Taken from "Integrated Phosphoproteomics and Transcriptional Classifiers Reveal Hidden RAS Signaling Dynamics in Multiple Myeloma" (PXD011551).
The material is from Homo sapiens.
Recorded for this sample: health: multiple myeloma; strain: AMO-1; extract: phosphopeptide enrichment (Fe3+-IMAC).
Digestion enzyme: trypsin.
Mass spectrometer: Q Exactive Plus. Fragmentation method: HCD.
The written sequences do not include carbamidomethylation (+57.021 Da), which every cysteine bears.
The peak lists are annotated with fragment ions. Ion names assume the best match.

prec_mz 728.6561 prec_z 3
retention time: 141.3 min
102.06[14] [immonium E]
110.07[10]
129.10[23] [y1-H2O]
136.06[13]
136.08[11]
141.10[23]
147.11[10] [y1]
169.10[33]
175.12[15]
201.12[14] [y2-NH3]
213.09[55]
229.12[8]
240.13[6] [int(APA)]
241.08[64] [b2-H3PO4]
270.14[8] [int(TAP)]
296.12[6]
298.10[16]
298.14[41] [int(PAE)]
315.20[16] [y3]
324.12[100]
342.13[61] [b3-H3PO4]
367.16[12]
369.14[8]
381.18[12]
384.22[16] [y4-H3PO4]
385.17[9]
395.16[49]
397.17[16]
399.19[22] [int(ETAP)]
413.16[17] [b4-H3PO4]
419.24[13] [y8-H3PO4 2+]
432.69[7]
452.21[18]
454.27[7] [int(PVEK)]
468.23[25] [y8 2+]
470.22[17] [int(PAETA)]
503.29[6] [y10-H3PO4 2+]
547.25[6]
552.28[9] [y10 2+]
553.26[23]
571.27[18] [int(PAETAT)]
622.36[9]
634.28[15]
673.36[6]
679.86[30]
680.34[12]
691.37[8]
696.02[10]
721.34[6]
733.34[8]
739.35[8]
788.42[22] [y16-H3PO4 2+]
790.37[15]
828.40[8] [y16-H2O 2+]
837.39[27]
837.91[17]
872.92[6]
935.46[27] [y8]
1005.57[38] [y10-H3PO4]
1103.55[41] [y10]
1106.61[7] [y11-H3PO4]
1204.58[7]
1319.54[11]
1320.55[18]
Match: [+42.0106]-S[+79.9663]ETAPAETATPAPVEKS[+79.9663]PAK
Assignment confidence: fair
Alternative assignments: [+42.0106]-SET[+79.9663]APAETATPAPVEKS[+79.9663]PAK (speculative)
The peaks do not settle the modification site.
Taxon: Homo sapiens